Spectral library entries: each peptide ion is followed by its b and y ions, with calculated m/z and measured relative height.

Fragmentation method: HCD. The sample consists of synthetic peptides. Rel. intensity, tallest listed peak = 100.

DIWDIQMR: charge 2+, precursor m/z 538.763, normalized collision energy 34
175.119 20.8 "y1", 229.118 13.0 "b2", 306.159 9.5 "y2", 415.198 4.2 "b3", 434.218 18.0 "y3", 530.225 2.7 "b4", 547.302 65.7 "y4", 662.329 71.8 "y5", 848.408 100.0 "y6"

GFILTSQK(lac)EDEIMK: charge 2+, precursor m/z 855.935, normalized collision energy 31
147.113 100.0 "y1", 205.097 7.5 "b2", 278.153 2.5 "y2", 318.181 11.3 "b3", 391.237 1.8 "y3", 520.280 8.6 "y4", 532.313 2.7 "b5", 590.282 1.1 "y9^2", 635.307 2.6 "y5", 640.806 1.0 "y10^2"
697.348 1.2 "y11^2", 717.362 0.2 "b12^2", 747.404 1.1 "b7", 764.349 2.5 "y6", 964.466 2.3 "y7", 1076.562 0.2 "b9", 1092.524 0.2 "y8", 1179.556 4.3 "y9", 1191.589 0.4 "b10", 1280.604 7.2 "y10"
1393.688 2.6 "y11", 1506.772 0.3 "y12"

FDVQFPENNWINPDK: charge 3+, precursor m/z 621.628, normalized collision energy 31
147.113 61.9 "y1", 180.100 2.3 "y3^2", 262.140 17.7 "y2", 263.103 56.8 "b2", 359.193 100.0 "y3", 362.171 21.5 "b3", 386.703 7.8 "y6^2", 473.235 60.2 "y4", 490.230 28.5 "b4", 565.267 3.7 "y9^2"
586.320 48.7 "y5", 613.794 50.4 "y10^2", 637.298 20.7 "b5", 687.328 4.9 "y11^2", 734.351 13.5 "b6", 772.399 14.9 "y6", 863.393 0.5 "b7", 886.442 3.5 "y7", 1000.485 5.9 "y8", 1091.479 1.5 "b9"